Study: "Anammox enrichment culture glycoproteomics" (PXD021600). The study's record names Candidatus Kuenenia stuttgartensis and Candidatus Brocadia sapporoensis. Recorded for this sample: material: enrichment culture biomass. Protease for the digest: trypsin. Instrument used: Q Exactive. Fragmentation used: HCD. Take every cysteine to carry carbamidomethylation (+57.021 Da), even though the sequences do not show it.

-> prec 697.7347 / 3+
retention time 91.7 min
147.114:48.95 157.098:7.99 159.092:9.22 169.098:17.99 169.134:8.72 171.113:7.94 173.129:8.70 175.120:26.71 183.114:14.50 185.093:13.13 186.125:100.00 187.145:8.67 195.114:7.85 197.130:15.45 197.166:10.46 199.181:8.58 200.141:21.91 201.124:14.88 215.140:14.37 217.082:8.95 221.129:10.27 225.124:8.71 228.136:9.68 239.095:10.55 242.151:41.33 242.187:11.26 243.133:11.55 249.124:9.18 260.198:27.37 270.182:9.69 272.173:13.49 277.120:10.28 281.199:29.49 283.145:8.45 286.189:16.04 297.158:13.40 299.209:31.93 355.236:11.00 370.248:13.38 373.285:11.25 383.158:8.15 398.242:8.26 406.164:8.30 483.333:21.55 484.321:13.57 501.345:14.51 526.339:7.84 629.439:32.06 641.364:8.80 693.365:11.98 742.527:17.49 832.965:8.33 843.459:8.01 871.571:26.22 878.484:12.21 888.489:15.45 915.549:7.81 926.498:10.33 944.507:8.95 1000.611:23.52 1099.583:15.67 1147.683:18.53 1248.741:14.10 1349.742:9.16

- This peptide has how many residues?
  It contains 18 residues.

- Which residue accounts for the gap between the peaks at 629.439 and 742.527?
  The gap is 113.088, which matches leucine or isoleucine (L/I), residue mass 113.084.

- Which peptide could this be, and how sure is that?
  GKIQVDTTTFEEIKQLLK [99%]

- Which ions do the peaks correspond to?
  147.114 → y1
169.098 → b2-NH3
186.125 → b2
187.145 → y3 2+
200.141 → QV-CO internal
215.140 → EI-CO internal
217.082 → DT internal
221.129 → TF-CO internal
225.124 → EI-H2O internal
228.136 → QV internal
242.151 → IQ internal
242.187 → y2-H2O
243.133 → EI internal
249.124 → TF internal
260.198 → y2
277.120 → FE internal
281.199 → b3-H2O
299.209 → b3
355.236 → QLL internal
370.248 → KIQ internal
373.285 → y3
406.164 → FEE internal
483.333 → y4-H2O
484.321 → y4-NH3
501.345 → y4
526.339 → b5
629.439 → y5
641.364 → b6
742.527 → y6
832.965 → y14 2+
843.459 → b8
871.571 → y7
888.489 → y15-NH3 2+
926.498 → b9-H2O
944.507 → b9
1000.611 → y8
1147.683 → y9
1248.741 → y10

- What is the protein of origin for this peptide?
  SPFH domain / Band 7 family protein (KsCSTR_06140, Q1PZW5, Kuenenia stuttgartiensis), residues 361 to 378.

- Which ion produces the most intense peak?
  The annotation at m/z 186.125 is b2, which stands for the first 2 residues (GK), charge 1+.